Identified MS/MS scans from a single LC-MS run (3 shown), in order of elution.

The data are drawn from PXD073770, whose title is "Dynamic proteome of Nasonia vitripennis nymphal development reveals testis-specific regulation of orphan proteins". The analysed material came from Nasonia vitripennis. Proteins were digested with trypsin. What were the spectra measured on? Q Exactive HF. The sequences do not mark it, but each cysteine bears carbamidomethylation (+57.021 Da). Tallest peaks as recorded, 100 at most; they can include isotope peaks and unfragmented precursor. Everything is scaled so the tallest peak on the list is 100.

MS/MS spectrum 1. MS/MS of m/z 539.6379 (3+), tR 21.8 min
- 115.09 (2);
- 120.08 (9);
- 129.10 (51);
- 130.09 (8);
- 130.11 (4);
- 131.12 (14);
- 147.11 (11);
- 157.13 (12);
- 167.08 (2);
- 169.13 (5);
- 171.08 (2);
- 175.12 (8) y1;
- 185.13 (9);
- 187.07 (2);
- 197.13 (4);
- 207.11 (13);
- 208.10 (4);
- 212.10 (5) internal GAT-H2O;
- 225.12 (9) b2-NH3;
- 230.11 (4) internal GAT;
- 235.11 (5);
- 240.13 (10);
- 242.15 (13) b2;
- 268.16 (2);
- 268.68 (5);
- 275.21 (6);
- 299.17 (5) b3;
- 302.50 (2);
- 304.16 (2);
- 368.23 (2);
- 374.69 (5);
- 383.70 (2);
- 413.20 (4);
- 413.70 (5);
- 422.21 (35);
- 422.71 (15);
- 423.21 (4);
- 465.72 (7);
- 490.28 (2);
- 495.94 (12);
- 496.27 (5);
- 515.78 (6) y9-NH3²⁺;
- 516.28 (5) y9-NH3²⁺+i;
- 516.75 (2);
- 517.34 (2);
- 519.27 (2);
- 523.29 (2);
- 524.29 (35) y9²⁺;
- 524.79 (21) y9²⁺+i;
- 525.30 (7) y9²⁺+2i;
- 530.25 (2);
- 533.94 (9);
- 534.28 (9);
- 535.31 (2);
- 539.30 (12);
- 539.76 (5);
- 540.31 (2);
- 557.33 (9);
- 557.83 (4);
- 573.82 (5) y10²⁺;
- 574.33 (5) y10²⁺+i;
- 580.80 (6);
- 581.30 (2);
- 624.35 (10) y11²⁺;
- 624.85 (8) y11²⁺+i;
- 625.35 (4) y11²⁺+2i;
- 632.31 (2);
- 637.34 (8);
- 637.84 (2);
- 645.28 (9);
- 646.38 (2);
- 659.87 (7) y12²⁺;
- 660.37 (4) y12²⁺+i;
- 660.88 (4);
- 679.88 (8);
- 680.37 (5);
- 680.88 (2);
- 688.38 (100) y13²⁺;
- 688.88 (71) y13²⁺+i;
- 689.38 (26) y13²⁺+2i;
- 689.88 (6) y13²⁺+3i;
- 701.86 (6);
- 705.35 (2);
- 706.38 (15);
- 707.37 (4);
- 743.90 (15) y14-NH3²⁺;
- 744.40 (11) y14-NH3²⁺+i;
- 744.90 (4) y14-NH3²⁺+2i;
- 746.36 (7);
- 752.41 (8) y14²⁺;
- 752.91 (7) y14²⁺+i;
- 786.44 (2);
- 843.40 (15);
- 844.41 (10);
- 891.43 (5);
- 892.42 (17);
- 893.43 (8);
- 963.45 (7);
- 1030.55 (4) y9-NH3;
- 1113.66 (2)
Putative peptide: IQGATVPISHARPNR
Probability: 98%
Monoisotopic mass: 1615.8907 Da; Share of listed intensity explained: 45%; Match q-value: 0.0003; Protein: 10-formyltetrahydrofolate dehydrogenase (100119020, A0A7M7G7T3); Stretches of unproven order: P7-N14

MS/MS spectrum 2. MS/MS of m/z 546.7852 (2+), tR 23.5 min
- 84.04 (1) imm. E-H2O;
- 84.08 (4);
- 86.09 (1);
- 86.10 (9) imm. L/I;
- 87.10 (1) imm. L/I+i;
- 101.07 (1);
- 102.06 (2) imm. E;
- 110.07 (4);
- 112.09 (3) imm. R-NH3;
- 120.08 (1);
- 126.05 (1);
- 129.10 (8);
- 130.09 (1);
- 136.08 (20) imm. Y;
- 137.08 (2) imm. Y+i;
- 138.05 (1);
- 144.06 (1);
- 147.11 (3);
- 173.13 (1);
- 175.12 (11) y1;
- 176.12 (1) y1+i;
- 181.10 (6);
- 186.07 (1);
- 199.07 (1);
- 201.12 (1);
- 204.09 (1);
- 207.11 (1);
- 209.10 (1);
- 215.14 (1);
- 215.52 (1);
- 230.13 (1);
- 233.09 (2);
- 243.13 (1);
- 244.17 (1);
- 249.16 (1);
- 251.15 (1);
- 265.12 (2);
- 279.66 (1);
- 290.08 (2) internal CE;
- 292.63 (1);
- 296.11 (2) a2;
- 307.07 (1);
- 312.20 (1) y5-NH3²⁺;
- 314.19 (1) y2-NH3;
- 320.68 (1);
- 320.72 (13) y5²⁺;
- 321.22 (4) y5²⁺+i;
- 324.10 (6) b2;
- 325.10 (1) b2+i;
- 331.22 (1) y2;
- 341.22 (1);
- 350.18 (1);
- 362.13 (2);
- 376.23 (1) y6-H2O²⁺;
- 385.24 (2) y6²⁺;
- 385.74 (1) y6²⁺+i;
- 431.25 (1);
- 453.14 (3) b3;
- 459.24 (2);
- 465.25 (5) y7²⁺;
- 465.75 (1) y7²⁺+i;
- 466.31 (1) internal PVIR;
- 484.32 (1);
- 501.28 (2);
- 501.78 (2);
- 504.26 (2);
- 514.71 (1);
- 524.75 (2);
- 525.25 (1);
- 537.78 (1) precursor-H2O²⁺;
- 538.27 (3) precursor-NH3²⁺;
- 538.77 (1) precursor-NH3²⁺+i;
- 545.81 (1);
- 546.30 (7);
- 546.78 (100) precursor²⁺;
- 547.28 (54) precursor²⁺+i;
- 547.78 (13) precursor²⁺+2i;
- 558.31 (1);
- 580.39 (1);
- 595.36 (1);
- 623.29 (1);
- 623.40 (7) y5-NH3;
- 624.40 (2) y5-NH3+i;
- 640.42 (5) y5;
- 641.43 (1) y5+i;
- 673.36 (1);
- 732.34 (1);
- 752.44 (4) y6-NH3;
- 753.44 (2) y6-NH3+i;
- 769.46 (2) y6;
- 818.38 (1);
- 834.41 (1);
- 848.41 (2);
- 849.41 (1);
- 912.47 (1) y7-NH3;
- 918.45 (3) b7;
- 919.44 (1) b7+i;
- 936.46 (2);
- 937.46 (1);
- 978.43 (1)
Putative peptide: YCEPVIRR
Probability: 99%
Monoisotopic mass: 1091.5546 Da; Share of listed intensity explained: 78%; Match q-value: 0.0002; Protein: 26S proteasome non-ATPase regulatory subunit 2 (100121377, A0A7M7GEY0); Stretches of unproven order: P4-I6
Another precursor seems to contribute: HLAHVYADNNPTMR (3+, m/z 546.93): 251.15 = b2, 459.24 = b4, 504.26 = y4, 558.31 = b5, 732.34 = y6

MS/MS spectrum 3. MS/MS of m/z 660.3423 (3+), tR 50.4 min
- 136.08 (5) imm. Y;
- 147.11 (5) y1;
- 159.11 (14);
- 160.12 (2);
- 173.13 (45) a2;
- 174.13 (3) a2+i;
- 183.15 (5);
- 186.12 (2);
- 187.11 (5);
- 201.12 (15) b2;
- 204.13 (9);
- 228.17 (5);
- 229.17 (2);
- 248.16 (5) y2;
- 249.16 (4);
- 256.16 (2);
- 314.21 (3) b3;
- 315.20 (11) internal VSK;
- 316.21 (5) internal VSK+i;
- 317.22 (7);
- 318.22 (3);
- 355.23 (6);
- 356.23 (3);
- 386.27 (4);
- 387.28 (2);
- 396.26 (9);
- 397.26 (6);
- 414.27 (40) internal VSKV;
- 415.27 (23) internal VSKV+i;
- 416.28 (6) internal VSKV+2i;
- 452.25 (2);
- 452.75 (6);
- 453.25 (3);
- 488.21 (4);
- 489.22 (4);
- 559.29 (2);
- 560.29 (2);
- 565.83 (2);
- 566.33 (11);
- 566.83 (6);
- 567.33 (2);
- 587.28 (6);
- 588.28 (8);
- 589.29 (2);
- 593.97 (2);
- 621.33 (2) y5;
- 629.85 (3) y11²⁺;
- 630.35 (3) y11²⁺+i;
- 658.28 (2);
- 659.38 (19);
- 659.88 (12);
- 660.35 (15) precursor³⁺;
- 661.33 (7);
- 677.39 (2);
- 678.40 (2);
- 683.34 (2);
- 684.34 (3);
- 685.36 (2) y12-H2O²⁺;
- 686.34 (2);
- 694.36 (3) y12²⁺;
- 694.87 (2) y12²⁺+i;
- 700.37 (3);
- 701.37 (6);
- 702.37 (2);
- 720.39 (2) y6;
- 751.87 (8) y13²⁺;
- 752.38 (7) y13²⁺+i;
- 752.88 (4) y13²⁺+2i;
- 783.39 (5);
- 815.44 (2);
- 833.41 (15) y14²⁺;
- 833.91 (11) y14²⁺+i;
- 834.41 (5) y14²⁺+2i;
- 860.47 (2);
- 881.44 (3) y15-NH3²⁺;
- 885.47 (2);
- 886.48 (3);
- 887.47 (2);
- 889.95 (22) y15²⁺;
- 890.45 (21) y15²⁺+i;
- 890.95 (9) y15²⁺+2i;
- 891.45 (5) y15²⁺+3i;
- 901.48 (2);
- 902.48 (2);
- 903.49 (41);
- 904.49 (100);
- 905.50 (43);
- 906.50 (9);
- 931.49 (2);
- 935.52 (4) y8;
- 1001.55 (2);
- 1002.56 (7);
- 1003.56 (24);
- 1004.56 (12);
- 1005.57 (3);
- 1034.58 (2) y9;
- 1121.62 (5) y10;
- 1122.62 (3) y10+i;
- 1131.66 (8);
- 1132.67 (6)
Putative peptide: SILYDEHSVSKVEMITK
Probability: 99%
Monoisotopic mass: 1978.0081 Da; Share of listed intensity explained: 39%; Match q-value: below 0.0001; Protein: Proteasome subunit alpha type (100115262, A0A7M7G9N9); Stretches of unproven order: S1-I2, S10-K11, E13-I15